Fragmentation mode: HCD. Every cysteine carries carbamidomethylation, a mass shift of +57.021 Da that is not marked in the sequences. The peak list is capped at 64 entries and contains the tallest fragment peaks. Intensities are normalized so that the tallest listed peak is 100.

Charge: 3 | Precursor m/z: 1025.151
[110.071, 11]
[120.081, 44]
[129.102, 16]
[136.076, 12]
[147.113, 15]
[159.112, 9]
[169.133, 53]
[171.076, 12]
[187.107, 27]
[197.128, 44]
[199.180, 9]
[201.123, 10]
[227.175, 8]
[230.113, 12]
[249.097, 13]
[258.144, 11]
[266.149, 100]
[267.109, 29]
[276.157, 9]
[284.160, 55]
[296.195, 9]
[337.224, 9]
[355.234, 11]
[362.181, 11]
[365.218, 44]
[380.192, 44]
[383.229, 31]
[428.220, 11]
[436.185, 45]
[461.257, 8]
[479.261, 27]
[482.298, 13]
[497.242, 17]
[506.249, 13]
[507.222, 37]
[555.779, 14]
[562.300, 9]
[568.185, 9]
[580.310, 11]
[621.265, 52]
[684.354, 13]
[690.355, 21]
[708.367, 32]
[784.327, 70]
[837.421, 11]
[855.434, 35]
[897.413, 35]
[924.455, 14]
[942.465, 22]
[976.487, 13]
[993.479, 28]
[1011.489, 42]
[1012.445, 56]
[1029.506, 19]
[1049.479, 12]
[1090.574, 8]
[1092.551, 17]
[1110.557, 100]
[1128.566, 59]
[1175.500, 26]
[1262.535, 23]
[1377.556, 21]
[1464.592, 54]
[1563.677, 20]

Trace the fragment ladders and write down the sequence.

Neutral mass 3072.431 Da (precursor m/z 1025.151, 3+).

y series, C-terminal residue first, counted from water plus a proton (19.018):
y1 147.113: +128.095 = K
y2 276.157: +129.044 = E
y3 436.185: +160.028 = C(+57.02)
y4 507.222: +71.037 = A
y5 621.265: +114.043 = N
y6 784.327: +163.062 = Y
y7 897.413: +113.086 = L/I
y8 1012.445: +115.032 = D
y9 1175.500: +163.055 = Y
y10 1262.535: +87.035 = S
y11 1377.556: +115.021 = D
y12 1464.592: +87.036 = S
Beyond the last y ion, up to the whole peptide (MH+): 1608.85 = residues not identified by this step

b series, N-terminal residue first, counted from a proton (1.007):
b2 267.109: +266.102 = a gap that fits E + H (order open)
b3 380.192: +113.083 = L/I
b4 479.261: +99.069 = V
b5 580.310: +101.049 = T
b6 708.367: +128.057 = Q
b7 855.434: +147.067 = F
b8 942.465: +87.031 = S
b9 1029.506: +87.041 = S
b10 1128.566: +99.060 = V

Across the two ladders, b 1128.566 to the complement of y 1464.592: 481.29 = residues not identified by this step

These singly charged ions give only part of the sequence: [266.102]LVTQFSSV[481.29]SDSYDLYNACEK. Leu and Ile weigh the same, so both are written L.

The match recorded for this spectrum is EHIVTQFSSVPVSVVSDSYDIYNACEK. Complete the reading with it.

Gap 266.102 -> EH (266.102)
Gap 481.29 -> PVSVV (481.290)
Its calculated mass is 3072.439 Da, and the precursor gives 3072.431.

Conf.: firm, 99%
Peak assignments:
- imm H, 110.071
- imm F, 120.081
- y1-H2O, 129.102
- imm Y, 136.076
- y1, 147.113
- internal-SV-CO, 159.112
- internal-VP-CO, 169.133
- internal-SV, 187.107
- internal-VP, 197.128
- internal-VT, 201.123
- internal-TQ, 230.113
- b2-H2O, 249.097
- y2-H2O, 258.144
- internal-SVP-H2O, 266.149
- b2, 267.109
- y2, 276.157
- internal-SVP, 284.160
- internal-VPV, 296.195
- b3-H2O, 362.181
- b3, 380.192
- internal-SVPV, 383.229
- b7^2, 428.220
- y3, 436.185
- b4, 479.261
- internal-PVSVV, 482.298
- b9-H2O^2, 506.249
- y4, 507.222
- b10-H2O^2, 555.779
- b5-H2O, 562.300
- b5, 580.310
- y5, 621.265
- b6-H2O, 690.355
- b6, 708.367
- y6, 784.327
- b7-H2O, 837.421
- b7, 855.434
- y7, 897.413
- b8-H2O, 924.455
- b8, 942.465
- b9-H2O, 1011.489
- y8, 1012.445
- b9, 1029.506
- b10-H2O, 1110.557
- b10, 1128.566
- y9, 1175.500
- y10, 1262.535
- y11, 1377.556
- y12, 1464.592